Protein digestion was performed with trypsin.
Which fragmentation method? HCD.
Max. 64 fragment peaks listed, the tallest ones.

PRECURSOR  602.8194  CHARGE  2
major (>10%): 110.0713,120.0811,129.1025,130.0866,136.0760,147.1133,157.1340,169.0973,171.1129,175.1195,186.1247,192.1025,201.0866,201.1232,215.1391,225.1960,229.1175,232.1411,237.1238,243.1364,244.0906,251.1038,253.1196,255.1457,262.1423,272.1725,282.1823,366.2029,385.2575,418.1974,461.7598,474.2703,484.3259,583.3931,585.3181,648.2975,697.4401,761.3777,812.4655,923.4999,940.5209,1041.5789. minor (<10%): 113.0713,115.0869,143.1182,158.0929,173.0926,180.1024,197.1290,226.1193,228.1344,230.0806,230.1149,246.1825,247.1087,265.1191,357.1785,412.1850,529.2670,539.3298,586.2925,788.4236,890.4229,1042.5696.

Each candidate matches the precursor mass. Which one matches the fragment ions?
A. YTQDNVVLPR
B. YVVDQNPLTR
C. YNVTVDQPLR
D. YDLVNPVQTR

Choice A, YTQDNVVLPR.

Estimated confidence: 99%
Assigned peaks: 136.0760 is imm. Y; 158.0929 is y1-NH3; 175.1195 is y1; 230.1149 is int(TQ); 237.1238 is a2; 247.1087 is b2-H2O; 255.1457 is y2-NH3; 265.1191 is b2; 272.1725 is y2; 385.2575 is y3; 461.7598 is y8-H2O^2+; 484.3259 is y4; 583.3931 is y5; 697.4401 is y6; 812.4655 is y7; 923.4999 is y8-NH3; 940.5209 is y8; 1041.5789 is y9